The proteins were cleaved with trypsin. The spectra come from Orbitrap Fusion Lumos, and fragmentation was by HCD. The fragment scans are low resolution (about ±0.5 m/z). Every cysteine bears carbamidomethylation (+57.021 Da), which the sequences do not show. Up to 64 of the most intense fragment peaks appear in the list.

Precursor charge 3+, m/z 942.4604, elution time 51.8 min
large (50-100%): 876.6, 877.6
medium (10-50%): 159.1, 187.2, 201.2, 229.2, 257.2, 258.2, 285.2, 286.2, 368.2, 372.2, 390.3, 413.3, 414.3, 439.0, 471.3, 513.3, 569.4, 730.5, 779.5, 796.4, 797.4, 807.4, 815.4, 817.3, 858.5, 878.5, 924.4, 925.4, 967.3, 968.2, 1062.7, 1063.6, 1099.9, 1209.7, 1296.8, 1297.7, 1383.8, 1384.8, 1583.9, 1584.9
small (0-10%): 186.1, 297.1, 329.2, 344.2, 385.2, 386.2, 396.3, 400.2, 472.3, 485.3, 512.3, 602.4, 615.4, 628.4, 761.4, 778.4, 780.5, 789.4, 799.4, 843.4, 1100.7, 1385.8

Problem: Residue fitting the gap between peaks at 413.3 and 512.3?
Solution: Spacing 99.0 -> valine (V), residue mass 99.1.

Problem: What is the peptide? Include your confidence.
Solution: VEGAGVDPASCAGASLSSFGEPPIGVHEK
Assignment confidence: almost certain, 99%

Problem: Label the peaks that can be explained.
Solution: y8 at 876.6, y8 isotope at 877.6, y8²⁺ at 439.0, b3 at 286.2, y3 at 413.3, y10 at 1062.7, a2 at 201.2, y7 at 779.5, y5 at 569.4, y13 at 1383.8, y22²⁺ at 1099.9, b2 at 229.2, y13 isotope at 1384.8, y12 at 1296.8, y10 isotope at 1063.6, y7²⁺ at 390.3, a3 or y2-H2O at 258.2, b6 at 513.3, y15 at 1583.9, y5²⁺ at 285.2, y11 at 1209.7, y8-H2O at 858.5, y12 isotope at 1297.7, y15 isotope at 1584.9, b9 at 796.4, a5 at 386.2, b7 at 628.4, b5-H2O or y3-NH3 at 396.3, a6 at 485.3, b9-H2O at 778.4, y4 at 512.3, y7 isotope at 780.5

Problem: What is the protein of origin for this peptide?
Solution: Terminal uridylyltransferase 1 (KRET1, Q8WQX5), residues 765 to 793.

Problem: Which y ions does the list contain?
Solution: y3, y4, y5, y7, y8, y10, y11, y12, y13, y15 and y22.

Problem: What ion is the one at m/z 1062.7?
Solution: m/z 1062.7, ion y10, the last 10 residues (GEPPIGVHEK), charge 1+.